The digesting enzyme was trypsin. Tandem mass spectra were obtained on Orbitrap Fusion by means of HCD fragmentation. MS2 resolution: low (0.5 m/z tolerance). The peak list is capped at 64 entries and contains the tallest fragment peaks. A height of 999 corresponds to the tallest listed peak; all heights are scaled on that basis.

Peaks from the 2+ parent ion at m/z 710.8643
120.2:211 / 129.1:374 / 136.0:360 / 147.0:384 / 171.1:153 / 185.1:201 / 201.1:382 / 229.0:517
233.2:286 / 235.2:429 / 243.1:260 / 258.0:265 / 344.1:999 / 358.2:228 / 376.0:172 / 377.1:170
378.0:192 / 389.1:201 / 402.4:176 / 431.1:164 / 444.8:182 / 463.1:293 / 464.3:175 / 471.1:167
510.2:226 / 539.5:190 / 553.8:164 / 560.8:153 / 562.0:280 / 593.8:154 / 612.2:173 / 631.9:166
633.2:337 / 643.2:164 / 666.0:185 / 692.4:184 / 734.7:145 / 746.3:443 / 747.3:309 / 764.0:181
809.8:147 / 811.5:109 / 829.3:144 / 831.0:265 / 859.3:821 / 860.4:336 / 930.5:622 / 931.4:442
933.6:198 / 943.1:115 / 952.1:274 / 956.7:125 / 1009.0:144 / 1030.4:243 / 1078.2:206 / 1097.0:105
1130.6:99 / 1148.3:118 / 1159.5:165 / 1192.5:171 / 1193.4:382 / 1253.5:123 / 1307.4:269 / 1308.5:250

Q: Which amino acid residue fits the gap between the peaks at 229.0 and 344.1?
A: The gap is 115.1, which matches aspartate (D), residue mass 115.0.

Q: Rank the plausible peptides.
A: LDDFALLEDLEK, 99%

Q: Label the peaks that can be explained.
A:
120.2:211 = n/a / 129.1:374 = y1-H2O / 136.0:360 = n/a / 147.0:384 = y1 / 171.1:153 = n/a / 185.1:201 = n/a / 201.1:382 = a2 / 229.0:517 = b2
233.2:286 = n/a / 235.2:429 = n/a / 243.1:260 = n/a / 258.0:265 = n/a / 344.1:999 = b3 / 358.2:228 = n/a / 376.0:172 = n/a / 377.1:170 = n/a
378.0:192 = n/a / 389.1:201 = y3 / 402.4:176 = n/a / 431.1:164 = n/a / 444.8:182 = n/a / 463.1:293 = a4 / 464.3:175 = n/a / 471.1:167 = n/a
510.2:226 = n/a / 539.5:190 = n/a / 553.8:164 = n/a / 560.8:153 = n/a / 562.0:280 = b5 / 593.8:154 = n/a / 612.2:173 = n/a / 631.9:166 = n/a
633.2:337 = y5 / 643.2:164 = n/a / 666.0:185 = n/a / 692.4:184 = n/a / 734.7:145 = n/a / 746.3:443 = y6 / 747.3:309 = n/a / 764.0:181 = n/a
809.8:147 = n/a / 811.5:109 = n/a / 829.3:144 = n/a / 831.0:265 = n/a / 859.3:821 = y7 / 860.4:336 = y7 13C / 930.5:622 = y8 / 931.4:442 = y8 13C
933.6:198 = n/a / 943.1:115 = n/a / 952.1:274 = n/a / 956.7:125 = n/a / 1009.0:144 = n/a / 1030.4:243 = n/a / 1078.2:206 = n/a / 1097.0:105 = n/a
1130.6:99 = n/a / 1148.3:118 = n/a / 1159.5:165 = n/a / 1192.5:171 = y10 / 1193.4:382 = n/a / 1253.5:123 = n/a / 1307.4:269 = y11 / 1308.5:250 = y11 13C